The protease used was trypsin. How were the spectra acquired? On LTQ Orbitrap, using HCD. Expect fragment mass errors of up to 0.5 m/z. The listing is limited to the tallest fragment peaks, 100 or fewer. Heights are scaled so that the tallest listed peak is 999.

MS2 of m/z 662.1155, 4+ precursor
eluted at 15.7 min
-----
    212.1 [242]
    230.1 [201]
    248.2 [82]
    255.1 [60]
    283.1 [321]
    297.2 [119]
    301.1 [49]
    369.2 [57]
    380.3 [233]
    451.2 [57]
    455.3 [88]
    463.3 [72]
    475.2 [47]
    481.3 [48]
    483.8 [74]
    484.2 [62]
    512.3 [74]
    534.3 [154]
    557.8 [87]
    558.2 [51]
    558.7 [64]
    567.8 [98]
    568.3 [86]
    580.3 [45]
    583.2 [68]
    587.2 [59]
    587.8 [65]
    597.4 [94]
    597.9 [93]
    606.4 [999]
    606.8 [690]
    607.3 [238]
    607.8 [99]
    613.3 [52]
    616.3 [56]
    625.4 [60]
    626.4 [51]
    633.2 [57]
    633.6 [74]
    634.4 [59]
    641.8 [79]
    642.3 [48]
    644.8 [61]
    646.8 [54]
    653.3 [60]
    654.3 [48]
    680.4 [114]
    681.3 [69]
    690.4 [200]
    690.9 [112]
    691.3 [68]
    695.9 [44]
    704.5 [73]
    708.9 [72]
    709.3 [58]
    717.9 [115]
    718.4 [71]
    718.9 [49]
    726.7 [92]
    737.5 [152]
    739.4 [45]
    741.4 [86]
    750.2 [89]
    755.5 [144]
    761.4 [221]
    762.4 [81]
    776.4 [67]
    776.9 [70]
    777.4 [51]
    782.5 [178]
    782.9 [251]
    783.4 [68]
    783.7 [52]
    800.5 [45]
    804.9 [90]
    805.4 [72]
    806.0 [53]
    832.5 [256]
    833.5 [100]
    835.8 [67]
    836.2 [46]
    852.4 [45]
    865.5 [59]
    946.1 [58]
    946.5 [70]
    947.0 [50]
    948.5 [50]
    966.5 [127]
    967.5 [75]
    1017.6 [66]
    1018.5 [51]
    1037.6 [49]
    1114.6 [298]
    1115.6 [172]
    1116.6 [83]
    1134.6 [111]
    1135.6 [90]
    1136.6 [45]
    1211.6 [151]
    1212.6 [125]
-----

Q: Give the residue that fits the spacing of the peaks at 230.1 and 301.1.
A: Taking the difference yields 71.0, in agreement with alanine (A), residue mass 71.0.

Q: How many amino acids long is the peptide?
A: It has 30 residues.

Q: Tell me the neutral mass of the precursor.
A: Evaluating 4 × (m/z − 1.00728) gives 2644.433 Da.

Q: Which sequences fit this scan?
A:
- AASAPAKGTPGKGATPAPPGKAGAVASQTK (99%)

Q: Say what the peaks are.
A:
b3-H2O 212.1
b3 230.1
y2 248.2
b4-H2O 283.1
b4 301.1
b5-H2O 380.3
b6-H2O 451.2
b11++ or b16+++ 455.3
y4 463.3
y5 534.3
y12++ 557.8
b7 597.4
y13++ 606.4
y6-NH3 616.3
y15++ 690.4
y7 704.5
b17++ 717.9
y24+++ 726.7
b9-H2O 737.5
y16++ 741.4
y25+++ 750.2
b9 755.5
y8 761.4
y8 iso1 762.4
y26+++ 782.5
y18++ 804.9
y9 832.5
y9 iso1 833.5
b10 852.4
y21++ 946.1
y11 1017.6
y11 iso1 1018.5
b12 1037.6
y12 1114.6
y12 iso1 1115.6
y13 1211.6
y13 iso1 1212.6

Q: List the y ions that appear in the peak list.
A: y2, y4, y5, y7, y8, y9, y11, y12, y13, y15, y16, y18, y21, y24, y25 and y26.

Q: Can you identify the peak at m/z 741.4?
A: m/z 741.4 = y16++; the last 16 residues (TPAPPGKAGAVASQTK), charge 2+.

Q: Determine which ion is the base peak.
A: The ion y13++ accounts for m/z 606.4: the last 13 residues (PPGKAGAVASQTK), charge 2+.

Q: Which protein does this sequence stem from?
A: Treacle protein (TCOF1, Q13428), residues 302 to 331.